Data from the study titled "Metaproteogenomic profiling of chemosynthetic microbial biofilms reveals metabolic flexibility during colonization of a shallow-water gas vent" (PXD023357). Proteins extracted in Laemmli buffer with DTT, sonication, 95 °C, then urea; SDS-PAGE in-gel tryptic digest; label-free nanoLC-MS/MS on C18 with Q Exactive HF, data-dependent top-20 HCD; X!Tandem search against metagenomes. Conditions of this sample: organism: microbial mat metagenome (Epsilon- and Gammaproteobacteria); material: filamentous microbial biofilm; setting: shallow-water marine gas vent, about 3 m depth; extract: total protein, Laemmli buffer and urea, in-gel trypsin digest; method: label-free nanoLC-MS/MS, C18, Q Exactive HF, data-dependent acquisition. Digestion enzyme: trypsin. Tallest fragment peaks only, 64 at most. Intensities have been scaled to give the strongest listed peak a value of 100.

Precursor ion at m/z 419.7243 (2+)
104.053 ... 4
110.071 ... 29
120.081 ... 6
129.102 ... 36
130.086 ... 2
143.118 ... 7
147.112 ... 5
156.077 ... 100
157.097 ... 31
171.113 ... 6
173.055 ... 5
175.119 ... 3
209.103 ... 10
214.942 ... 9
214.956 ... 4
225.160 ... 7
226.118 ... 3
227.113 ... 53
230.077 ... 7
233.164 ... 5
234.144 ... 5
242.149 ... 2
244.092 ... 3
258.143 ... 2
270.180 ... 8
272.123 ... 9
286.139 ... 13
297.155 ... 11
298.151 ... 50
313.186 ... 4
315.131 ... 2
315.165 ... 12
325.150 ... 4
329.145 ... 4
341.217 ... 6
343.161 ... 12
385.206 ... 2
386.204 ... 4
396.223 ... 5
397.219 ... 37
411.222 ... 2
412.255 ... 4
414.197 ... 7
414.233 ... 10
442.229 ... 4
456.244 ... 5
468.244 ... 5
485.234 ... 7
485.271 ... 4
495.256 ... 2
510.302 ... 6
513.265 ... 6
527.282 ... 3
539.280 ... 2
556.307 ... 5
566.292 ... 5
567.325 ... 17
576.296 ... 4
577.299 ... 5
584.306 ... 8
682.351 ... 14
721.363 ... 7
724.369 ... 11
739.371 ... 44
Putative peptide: VGDGLVAAH
How sure: 70%
Runners-up: VGDGIVAAH (30%)
The sequence fits with Ile and with Leu.
Marked peaks for the leading candidate:
156.077 → y1
227.113 → y2
298.151 → y3
397.219 → y4
510.302 → y5
567.325 → y6
682.351 → y7
739.371 → y8
157.097 → b2
272.123 → b3
329.145 → b4
442.229 → b5
209.103 → y2-18
721.363 → y8-18
129.102 → a2
414.233 → a5
143.118 → internal GL-28
171.113 → internal GL
173.055 → internal GD
230.077 → internal GDG
242.149 → internal VAA
270.180 → internal GLV
286.139 → internal DGL
341.217 → internal GLVA
343.161 → internal GDGL
385.206 → internal DGLV
110.071 → immonium H